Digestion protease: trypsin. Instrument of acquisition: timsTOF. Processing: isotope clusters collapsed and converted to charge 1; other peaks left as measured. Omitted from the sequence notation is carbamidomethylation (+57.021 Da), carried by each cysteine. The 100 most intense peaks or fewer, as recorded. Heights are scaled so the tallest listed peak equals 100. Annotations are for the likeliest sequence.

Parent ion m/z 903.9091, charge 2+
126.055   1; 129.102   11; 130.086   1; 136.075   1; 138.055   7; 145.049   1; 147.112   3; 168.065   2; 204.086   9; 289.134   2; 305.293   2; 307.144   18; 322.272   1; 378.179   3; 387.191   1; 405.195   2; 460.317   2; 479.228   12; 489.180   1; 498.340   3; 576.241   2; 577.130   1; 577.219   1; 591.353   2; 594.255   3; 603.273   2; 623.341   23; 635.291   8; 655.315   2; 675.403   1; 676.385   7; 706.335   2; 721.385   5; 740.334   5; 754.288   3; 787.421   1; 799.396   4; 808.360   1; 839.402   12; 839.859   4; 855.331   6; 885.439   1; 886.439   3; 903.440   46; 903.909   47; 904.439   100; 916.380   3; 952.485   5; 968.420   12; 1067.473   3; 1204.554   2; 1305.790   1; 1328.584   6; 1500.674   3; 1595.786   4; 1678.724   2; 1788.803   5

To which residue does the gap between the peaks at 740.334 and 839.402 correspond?
The step is 99.068; valine (V) has residue mass 99.068 and matches it.

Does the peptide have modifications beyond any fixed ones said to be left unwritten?
No modification to report.

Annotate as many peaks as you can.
{"147.112": "y1", "307.144": "y2", "378.179": "y3", "479.228": "y4", "594.255": "y5", "754.288": "y6", "855.331": "y7", "968.420": "y8", "1067.473": "y9", "1204.554": "y10", "1678.724": "y16", "839.859": "y16(2+)", "387.191": "b5", "603.273": "b7", "740.334": "b8", "839.402": "b9", "952.485": "b10", "1328.584": "b13", "1500.674": "b15", "129.102": "y1-18", "130.086": "y1-17", "289.134": "y2-18", "576.241": "y5-18", "577.219": "y5-17", "903.909": "precursor(2+)"}

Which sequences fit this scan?
KGSGGSEHVLTCDTACK - secure

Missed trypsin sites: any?
Missed after K1; count 1.

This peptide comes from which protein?
Transmembrane protein 214 (Tmem214, Q8BM55), residues 453 to 469.

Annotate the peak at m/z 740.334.
Identity of m/z 740.334: b8 - the first 8 residues (KGSGGSEH), charge 1+.